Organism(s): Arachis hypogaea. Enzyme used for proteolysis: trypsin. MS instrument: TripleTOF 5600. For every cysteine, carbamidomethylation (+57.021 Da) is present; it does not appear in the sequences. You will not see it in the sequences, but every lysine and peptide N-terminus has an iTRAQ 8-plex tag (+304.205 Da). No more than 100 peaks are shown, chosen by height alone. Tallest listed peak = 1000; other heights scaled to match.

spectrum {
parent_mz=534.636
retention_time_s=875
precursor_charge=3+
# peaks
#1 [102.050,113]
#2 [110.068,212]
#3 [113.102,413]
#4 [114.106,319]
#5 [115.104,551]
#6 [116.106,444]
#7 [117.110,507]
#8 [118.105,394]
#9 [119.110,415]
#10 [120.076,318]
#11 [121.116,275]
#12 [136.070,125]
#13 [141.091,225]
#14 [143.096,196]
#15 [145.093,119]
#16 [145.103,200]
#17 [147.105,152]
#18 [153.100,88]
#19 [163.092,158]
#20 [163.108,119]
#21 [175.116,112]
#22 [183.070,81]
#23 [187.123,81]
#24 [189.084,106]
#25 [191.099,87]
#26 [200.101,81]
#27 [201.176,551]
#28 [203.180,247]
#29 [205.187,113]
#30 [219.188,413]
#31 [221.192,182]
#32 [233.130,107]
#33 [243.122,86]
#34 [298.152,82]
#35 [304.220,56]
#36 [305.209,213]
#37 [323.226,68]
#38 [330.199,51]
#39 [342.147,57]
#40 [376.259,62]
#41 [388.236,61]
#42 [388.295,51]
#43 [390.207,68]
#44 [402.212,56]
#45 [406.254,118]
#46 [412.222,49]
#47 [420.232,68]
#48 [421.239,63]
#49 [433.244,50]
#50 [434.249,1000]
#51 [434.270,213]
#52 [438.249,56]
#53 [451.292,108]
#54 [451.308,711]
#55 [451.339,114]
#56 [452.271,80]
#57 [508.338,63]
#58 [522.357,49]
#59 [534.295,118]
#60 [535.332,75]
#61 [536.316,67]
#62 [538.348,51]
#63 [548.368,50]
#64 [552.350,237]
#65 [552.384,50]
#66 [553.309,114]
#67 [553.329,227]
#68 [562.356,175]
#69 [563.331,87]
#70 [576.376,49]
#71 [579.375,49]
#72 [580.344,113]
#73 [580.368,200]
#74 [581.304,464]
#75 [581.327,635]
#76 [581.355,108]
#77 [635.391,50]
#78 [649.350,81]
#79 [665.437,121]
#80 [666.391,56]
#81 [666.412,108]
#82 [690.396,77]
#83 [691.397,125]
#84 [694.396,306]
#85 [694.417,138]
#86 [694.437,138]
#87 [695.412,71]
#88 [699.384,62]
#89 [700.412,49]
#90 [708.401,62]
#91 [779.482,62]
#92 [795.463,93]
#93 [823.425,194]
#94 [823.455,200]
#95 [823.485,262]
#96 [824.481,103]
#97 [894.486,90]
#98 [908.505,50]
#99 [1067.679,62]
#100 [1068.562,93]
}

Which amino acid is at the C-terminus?
K, lysine.

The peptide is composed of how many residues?
8 residues.

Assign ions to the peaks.
113.102 = reporter ion; 114.106 = reporter ion; 115.104 = reporter ion; 116.106 = reporter ion; 117.110 = reporter ion; 118.105 = reporter ion; 119.110 = reporter ion; 121.116 = reporter ion; 390.207 = internal-FLE; 406.254 = a1; 434.249 = b1; 553.329 = a2; 562.356 = y2-H2O; 563.331 = y2-NH3; 580.368 = y2; 581.327 = b2; 666.412 = a3; 691.397 = y3-NH3; 694.417 = b3; 795.463 = a4; 823.455 = b4; 894.486 = b5; 908.505 = y5

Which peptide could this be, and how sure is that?
EFLEAQEK, 0.98

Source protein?
WIT1/2 N-terminal helical bundle domain-containing protein (Ahy_A03g016214, A0A445E2K3), residues 77 to 84 (other genes whose proteins hold it: 1).

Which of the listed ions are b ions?
b1, b2, b3, b4 and b5.